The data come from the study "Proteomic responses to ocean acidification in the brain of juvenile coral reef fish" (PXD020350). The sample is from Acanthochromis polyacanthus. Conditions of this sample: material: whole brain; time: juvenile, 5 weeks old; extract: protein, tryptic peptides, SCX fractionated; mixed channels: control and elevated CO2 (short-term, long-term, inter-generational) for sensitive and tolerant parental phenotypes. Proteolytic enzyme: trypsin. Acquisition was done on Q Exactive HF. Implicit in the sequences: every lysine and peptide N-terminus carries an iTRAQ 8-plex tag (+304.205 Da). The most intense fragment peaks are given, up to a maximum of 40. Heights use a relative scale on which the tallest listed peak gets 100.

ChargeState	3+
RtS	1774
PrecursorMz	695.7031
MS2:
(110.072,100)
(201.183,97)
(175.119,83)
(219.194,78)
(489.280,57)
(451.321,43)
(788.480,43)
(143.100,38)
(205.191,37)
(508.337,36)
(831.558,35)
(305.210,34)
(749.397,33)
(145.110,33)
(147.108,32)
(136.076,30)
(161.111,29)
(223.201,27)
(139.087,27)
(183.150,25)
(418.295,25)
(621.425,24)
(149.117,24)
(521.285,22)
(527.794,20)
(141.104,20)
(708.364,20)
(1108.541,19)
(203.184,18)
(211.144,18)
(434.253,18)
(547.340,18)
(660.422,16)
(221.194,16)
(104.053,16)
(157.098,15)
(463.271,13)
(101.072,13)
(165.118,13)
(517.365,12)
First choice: SEIDMLDIRQEYLR
Certainty: fairly confident, 90%
Modifications: only the fixed ones
Chemical formula: C83[13C]7H149N24[15N]O29S
Calculated monoisotopic mass: 2084.0879 Da
Bonds covered: 5 of 13
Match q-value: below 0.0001
Observed mass: 2084.087 Da
Stretches of unproven order: S1-E2, I3-D4, M5-D7, I8-R9, Q10-L13
Assignments: 175.119 = y1, 708.364 = y5, 489.280 = y7^2, 521.285 = b2, 749.397 = b4, 1108.541 = b7, 101.072 = immonium Q, 104.053 = immonium M, 136.076 = immonium Y, 305.210 = intact tag
Likely co-fragmented peptide: ELLQHEMAPLLGK, charge 3, m/z 696.41; its peaks: 508.337 = y2, 547.340 = b2, 621.425 = y3, 660.422 = b3, 788.480 = b4, 831.558 = y5